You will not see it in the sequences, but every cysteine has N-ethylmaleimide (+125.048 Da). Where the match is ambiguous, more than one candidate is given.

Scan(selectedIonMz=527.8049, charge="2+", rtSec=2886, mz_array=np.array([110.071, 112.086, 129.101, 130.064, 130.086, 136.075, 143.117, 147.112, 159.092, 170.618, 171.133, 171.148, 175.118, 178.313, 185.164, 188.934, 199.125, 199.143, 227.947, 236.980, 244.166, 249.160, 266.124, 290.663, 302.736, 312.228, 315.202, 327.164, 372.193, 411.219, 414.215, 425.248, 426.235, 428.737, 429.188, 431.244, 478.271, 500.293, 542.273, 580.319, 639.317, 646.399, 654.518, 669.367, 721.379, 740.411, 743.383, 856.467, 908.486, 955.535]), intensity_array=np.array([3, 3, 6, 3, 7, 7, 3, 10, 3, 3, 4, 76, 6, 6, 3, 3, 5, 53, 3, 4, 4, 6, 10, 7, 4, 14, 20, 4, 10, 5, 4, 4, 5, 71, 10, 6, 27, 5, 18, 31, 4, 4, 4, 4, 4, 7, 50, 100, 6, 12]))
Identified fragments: 856.467 y7, 171.148 a2, 428.737 y7++, 199.143 b2, 743.383 y6, 580.319 y5, 478.271 y8++, 315.202 y3, 542.273 int(LYHQ), 312.228 b3, 955.535 y8, 266.124 int(HQ), 372.193 y6++, 147.112 y1, 429.188 int(YHQ), 740.411 b6, 130.086 y1-NH3, 136.075 immonium Y, 290.663 y5++, 129.101 y1-H2O, 426.235 y4-NH3, 425.248 y4-H2O, 414.215 int(LYH), 110.071 immonium H
Likeliest peptide: VVLYHQPAK (confidence 99%)
Formula: C50H79N13O12; Mass error: -1.8 ppm; Backbone bonds with an ion: 6 of 8; Measured neutral mass: 1053.595 Da

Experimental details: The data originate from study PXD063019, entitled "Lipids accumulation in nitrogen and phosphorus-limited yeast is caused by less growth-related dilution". The study covers Yarrowia lipolytica and Rhodotorula toruloides. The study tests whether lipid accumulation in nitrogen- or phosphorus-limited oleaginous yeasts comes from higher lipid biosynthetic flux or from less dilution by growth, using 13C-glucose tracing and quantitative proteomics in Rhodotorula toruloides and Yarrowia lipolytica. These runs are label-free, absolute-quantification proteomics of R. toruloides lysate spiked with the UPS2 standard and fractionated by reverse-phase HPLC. The sample: strain: IFO0880; material: cells; method: label-free data-dependent acquisition, Orbitrap Fusion Lumos. Peptides were produced with trypsin as the protease. Which fragmentation method? HCD.